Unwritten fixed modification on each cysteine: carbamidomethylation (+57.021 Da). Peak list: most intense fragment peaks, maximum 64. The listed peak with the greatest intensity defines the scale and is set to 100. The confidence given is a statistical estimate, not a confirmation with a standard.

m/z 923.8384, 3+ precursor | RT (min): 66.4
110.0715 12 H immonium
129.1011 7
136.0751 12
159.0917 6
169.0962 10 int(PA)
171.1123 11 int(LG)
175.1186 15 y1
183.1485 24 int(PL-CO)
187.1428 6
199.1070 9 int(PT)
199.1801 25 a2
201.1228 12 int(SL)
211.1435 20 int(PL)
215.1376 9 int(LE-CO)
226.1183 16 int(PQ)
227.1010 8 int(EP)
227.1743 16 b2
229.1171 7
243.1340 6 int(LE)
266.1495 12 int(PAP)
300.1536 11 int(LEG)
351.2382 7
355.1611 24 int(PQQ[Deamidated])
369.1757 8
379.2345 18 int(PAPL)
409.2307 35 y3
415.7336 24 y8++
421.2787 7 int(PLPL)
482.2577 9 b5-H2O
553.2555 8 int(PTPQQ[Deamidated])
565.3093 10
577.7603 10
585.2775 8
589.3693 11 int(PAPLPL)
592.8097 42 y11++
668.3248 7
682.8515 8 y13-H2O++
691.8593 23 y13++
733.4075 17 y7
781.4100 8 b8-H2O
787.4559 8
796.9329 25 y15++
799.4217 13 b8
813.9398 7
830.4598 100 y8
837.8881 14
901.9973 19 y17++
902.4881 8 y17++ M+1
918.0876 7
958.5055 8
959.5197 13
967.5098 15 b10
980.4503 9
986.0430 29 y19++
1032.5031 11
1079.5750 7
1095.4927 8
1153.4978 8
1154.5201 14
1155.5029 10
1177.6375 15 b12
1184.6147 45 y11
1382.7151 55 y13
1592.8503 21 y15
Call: LLEGSLGEPAPLPLPTPQQ[Deamidated]PPAGVPHR 0.50; or LLEGSLGEPAPLPLPTPQ[Deamidated]QPPAGVPHR 0.35
The peaks do not settle the modification site.
Species: Mus musculus; Neutral mass: 2768.493 Da

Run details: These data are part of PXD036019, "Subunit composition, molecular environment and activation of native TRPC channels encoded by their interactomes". Species listed for the study: Mus musculus and Rattus norvegicus. The sample: material: brain plasma membrane-enriched fraction; genotype: TRPC1 knockout; treatment: affinity purification with anti-TRPC1 antibodies (1A+1B); extract: solubilised in ComplexioLyte CL-91. The protease here was trypsin.